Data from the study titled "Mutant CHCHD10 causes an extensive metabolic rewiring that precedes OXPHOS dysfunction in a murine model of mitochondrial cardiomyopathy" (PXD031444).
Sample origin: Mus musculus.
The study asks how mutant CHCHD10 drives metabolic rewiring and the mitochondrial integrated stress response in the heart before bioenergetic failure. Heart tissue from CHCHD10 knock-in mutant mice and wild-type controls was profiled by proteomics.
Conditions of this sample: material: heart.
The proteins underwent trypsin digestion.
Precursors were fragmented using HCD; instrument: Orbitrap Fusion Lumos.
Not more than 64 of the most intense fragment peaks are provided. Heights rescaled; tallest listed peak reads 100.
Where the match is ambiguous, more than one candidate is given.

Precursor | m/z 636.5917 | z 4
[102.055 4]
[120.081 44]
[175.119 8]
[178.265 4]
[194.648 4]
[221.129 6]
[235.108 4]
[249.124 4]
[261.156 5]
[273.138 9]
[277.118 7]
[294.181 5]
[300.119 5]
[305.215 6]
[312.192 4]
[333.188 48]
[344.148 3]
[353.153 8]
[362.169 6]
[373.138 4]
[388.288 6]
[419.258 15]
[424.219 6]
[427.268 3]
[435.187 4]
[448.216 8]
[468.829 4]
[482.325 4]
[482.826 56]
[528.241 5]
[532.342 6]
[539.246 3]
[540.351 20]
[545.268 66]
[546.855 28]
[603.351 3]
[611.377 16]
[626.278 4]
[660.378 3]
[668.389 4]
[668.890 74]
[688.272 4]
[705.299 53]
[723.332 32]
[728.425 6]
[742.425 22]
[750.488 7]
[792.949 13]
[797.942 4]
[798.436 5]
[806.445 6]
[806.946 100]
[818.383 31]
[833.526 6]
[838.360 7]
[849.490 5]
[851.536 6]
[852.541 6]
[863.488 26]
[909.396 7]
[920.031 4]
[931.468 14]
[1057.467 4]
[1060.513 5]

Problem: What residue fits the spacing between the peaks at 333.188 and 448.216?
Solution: The spacing of 115.028 matches aspartate (D), whose residue mass is 115.027.

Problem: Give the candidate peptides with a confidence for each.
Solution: [TMTpro]-NLK[TMTpro]QEDFELLC[Carbamidomethyl]PDGTR, probability 0.99

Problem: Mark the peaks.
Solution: 175.119 [y1], 333.188 [y3], 448.216 [y4], 545.268 [y5], 273.138 [y5++], 705.299 [y6], 353.153 [y6++], 818.383 [y7], 931.468 [y8], 1060.513 [y9], 419.258 [b1], 532.342 [b2], 482.826 [b3++], 546.855 [b4++], 611.377 [b5++], 668.890 [b6++], 742.425 [b7++], 806.946 [b8++], 863.488 [b9++], 920.031 [b10++], 528.241 [y5-NH3], 688.272 [y6-NH3], 344.148 [y6-H2O++], 660.378 [b6-NH3++], 797.942 [b8-H2O++], 798.436 [b8-NH3++], 249.124 [int. FE-CO], 277.118 [int. FE], 373.138 [int. QED], 102.055 [Imm-E], 120.081 [Imm-F], 305.215 [cleaved tag]

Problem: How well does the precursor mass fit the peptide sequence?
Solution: Since the calculated m/z is 636.5909, the error works out to +1.2 ppm.

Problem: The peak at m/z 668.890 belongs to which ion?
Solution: The peak at m/z 668.890 belongs to b6++, i.e. the first 6 residues (NLKQED), charge 2+.

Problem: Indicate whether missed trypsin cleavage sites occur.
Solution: 1 skipped, after K3.